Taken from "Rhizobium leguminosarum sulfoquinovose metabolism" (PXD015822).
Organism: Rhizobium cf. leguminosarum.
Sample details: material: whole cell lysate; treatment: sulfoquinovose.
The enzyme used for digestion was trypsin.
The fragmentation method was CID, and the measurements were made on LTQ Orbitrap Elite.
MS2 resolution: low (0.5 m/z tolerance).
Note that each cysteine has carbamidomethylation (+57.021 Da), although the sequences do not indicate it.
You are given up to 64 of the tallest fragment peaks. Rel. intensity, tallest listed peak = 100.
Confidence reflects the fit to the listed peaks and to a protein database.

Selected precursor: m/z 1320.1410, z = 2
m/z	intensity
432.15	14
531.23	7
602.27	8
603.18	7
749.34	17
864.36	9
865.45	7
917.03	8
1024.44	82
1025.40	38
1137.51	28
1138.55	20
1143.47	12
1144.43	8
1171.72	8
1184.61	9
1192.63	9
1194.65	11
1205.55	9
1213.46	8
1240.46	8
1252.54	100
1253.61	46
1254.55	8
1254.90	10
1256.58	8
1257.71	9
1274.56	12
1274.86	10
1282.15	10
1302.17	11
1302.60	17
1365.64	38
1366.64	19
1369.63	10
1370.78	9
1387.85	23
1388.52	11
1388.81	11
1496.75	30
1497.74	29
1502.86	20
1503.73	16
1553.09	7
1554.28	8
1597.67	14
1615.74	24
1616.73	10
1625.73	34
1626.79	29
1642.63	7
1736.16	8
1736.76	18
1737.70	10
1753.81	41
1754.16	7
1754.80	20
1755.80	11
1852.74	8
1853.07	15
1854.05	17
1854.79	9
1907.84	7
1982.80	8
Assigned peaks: 432.15: y4; 531.23: y5; 602.27: y6; 749.34: y7; 864.36: y8; 1024.44: y9; 1025.40: y9 M+1; 1137.51: y10; 1138.55: y10 M+1; 1143.47: b11; 1144.43: b11 M+1; 1252.54: y11; 1253.61: y11 M+1; 1256.58: b12-H2O; 1274.56: b12; 1365.64: y12; 1366.64: y12 M+1; 1369.63: b13-H2O; 1370.78: b13-H2O M+1; 1496.75: y13; 1497.74: y13 M+1; 1597.67: b15-H2O; 1615.74: b15; 1616.73: b15 M+1; 1625.73: y14; 1626.79: y14 M+1; 1736.76: y15-NH3; 1737.70: y15-NH3 M+1; 1753.81: y15; 1852.74: y16
Best candidate: ITSEGLGEVQEMIDICDFAVGLSR (99%)
Chemical formula: C112H183N29O40S2
Precursor mass error: +2.1 ppm
Backbone bonds with an ion: 13 of 23
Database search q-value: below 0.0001
Precursor neutral mass: 2638.267 Da
Residues whose order the peaks leave open: I1-E8, G21-R24